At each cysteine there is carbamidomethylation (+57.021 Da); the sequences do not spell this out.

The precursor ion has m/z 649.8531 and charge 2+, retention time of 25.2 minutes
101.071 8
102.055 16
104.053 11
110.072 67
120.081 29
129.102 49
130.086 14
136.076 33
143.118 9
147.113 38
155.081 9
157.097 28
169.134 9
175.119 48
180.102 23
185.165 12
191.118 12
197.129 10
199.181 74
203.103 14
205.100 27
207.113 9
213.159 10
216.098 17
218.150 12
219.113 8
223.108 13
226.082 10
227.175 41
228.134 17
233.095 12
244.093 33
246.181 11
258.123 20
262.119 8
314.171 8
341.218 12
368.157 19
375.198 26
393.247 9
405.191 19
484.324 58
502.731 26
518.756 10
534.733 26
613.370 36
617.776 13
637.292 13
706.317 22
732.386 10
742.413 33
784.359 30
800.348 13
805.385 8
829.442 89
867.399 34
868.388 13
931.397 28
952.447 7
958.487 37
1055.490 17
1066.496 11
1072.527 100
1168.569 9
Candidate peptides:
* LLNESEEPVIR | 0.99
Mods: none
Precursor error: +3.0 ppm
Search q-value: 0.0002
Organism: Anaerostipes caccae
Residues the ladder does not order: P8-I10
Peaks accounted for: 102.06 = E immonium | 175.12 = y1 | 199.18 = a2 | 227.18 = b2 | 341.22 = b3 | 484.32 = y4 | 613.37 = y5 | 742.41 = y6 | 829.44 = y7 | 958.49 = y8 | 1055.49 = y9-NH3 | 1072.53 = y9
Likely co-fragmented peptide: TEHM[+15.9949]FFDAER, charge 2, m/z 649.78; its peaks: 368.16 = b3 | 375.20 = y3 | 637.29 = y5 | 784.36 = y6 | 931.40 = y7

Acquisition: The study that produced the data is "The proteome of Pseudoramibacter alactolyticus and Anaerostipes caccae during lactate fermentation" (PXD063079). The study covers Anaerostipes caccae and Pseudoramibacter alactolyticus. Protease used: trypsin. Peptides were fragmented with HCD and the spectra were recorded on Q Exactive.